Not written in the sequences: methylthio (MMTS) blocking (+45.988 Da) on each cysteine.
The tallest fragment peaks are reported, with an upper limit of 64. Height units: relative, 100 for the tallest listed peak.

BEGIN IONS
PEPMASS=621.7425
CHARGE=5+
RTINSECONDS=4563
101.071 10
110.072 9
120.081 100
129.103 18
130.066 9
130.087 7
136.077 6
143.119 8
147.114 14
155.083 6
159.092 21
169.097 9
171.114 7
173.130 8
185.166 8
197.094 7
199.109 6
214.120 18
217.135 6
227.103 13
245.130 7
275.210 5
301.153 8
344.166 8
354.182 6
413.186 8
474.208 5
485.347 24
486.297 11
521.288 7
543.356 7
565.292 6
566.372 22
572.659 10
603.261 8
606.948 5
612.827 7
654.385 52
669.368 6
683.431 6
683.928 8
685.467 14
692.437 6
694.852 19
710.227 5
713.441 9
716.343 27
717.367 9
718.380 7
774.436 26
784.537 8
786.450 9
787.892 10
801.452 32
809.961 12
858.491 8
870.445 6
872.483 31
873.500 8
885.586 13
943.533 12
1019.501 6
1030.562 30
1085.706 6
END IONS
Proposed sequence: IGHNVAFMPHVGQWFQGISLTVSIPIKK
P(correct): 0.90
Modified residues: none | Elemental formula: C146H226N38O35S | Calculated monoisotopic mass: 3103.6794 Da | Mass error: -1.0 ppm | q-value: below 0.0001 | From protein: Protein ARG5,6, mitochondrial (ARG5,6, Q01217) | Species: Saccharomyces cerevisiae | Residues whose order the peaks leave open: I1-G2, H3-V5, A6-M8, P9-Q13, Q16-I18, S19-L20, S23-I24, P25-I26
Identified fragments: [(120.081, "imm F"), (485.347, "y4+"), (159.092, "imm W"), (694.852, "b13++"), (129.103, "y1-H2O+"), (685.467, "y6+"), (147.114, "y1+"), (885.586, "y8+"), (787.892, "b14++"), (101.071, "imm Q"), (110.072, "imm H"), (784.537, "y7+"), (143.119, "a2+"), (683.928, "y13-NH3++"), (521.288, "b5+"), (543.356, "y10++"), (130.087, "y1-NH3+"), (171.114, "b2+"), (1085.706, "y10+"), (870.445, "b8+"), (683.431, "y13-H2O++"), (692.437, "y13++"), (275.210, "y2+")]

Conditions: The origin of the sample is Saccharomyces cerevisiae. The study screens AMPylated (and phosphorylated) proteins in yeast mitochondria from wild-type cells and cells lacking the SelO-family AMPylase Fmp40. Percoll-purified mitochondria from both strains were analysed label-free, alongside Trx3-myc pull-downs from both backgrounds. A role for Atp16 serine 29 modification in ATP synthase coupling was then tested with point mutants. Sample details: material: mitochondria; method: Orbitrap Exploris 480, DDA positive mode. Proteins were proteolysed with trypsin.